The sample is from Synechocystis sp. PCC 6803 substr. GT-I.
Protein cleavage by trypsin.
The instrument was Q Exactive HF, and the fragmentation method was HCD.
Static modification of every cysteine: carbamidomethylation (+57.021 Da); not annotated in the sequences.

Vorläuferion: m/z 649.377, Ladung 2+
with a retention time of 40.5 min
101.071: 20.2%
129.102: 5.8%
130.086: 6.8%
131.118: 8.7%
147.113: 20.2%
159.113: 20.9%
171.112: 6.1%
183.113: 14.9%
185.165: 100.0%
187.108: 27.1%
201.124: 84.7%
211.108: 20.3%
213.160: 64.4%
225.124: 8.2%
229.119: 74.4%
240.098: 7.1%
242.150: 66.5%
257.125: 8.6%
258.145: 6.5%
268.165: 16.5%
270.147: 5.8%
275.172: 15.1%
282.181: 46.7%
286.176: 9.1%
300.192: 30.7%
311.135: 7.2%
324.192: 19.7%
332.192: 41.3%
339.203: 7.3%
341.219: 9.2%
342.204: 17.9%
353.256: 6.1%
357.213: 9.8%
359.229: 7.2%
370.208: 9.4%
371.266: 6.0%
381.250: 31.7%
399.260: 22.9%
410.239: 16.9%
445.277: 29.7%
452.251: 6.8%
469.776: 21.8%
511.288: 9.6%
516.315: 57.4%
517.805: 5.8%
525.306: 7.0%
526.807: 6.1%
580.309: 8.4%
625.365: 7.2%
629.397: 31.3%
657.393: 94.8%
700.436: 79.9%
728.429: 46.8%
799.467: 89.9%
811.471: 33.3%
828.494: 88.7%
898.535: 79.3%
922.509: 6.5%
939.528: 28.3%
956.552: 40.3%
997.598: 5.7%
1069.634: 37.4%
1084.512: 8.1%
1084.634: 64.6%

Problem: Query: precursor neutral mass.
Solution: 1296.739 Da, from (m/z − 1.00728) × 2.

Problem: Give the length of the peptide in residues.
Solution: It has 12 residues.

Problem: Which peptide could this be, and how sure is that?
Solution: EVLQQAIALGQK
Estimated confidence: 0.99

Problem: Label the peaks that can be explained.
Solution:
ion	m/z
y1	147.113
y2	275.172
y3	332.192
y4	445.277
y5	516.315
y6	629.397
y7	700.436
y8	828.494
y9	956.552
y10	1069.634
b2	229.119
b3	342.204
y1-H2O	129.102
y1-NH3	130.086
y2-NH3	258.145
y8-NH3	811.471
y9-NH3	939.528
y10-NH3²⁺	526.807
b2-H2O	211.108
b3-H2O	324.192
b4-H2O	452.251
b5-H2O	580.309
a2	201.124
internal LG	171.112
internal LQ	242.150
internal QQ	257.125
internal VLQ	341.219
internal LQQ	370.208
immonium Q	101.071
Probable co-eluting peptide: LVSVVAAPTALQK [z=2] - b2 213.160, b3 300.192, b4 399.260, y6 657.393, y7 728.429, y8 799.467, y9 898.535, y10 997.598, y11 1084.634